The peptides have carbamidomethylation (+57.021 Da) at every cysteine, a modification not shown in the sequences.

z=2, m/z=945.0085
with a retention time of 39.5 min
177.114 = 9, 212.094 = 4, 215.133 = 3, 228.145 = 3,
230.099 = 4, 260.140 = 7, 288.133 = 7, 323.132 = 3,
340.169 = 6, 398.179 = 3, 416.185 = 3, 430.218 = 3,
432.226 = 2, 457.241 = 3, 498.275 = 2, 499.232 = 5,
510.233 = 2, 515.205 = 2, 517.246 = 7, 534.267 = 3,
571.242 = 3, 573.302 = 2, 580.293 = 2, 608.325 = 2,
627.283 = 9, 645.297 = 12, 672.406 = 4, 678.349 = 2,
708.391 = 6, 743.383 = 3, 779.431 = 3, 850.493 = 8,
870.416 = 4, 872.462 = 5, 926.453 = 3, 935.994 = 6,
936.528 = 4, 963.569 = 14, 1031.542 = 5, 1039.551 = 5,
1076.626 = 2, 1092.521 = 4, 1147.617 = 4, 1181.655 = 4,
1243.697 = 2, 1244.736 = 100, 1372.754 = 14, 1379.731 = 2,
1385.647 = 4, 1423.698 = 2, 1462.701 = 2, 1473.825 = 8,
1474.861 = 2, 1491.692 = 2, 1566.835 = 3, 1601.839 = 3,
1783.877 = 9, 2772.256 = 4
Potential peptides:
* TWQTQPALLAASVALYR, probability 0.99
Modified residues: none; Molecular formula: C87H137N23O24; Matched intensity: 66%; Bond coverage: 9 of 16; Precursor neutral mass: 1888.002 Da
Ions assigned:
| m/z | ion |
|---|---|
| 708.391 | y(6) |
| 779.431 | y(7) |
| 850.493 | y(8) |
| 963.569 | y(9) |
| 1076.626 | y(10) |
| 1244.736 | y(12) |
| 1372.754 | y(13) |
| 1473.825 | y(14) |
| 1601.839 | y(15) |
| 288.133 | b(2) |
| 416.185 | b(3) |
| 517.246 | b(4) |
| 645.297 | b(5) |
| 926.453 | b(8) |
| 1039.551 | b(9) |
| 1181.655 | b(11) |
| 398.179 | b(3)-H2O |
| 499.232 | b(4)-H2O |
| 627.283 | b(5)-H2O |
| 260.140 | a(2) |
| 935.994 | precursor-H2O^2 |
| 936.528 | precursor-NH3^2 |

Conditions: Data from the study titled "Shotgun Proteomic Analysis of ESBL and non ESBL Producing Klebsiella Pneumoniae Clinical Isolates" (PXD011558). Taxonomy: Klebsiella pneumoniae subsp. pneumoniae KP5-1. Cleaved with trypsin. Instrument for these spectra: TripleTOF 5600.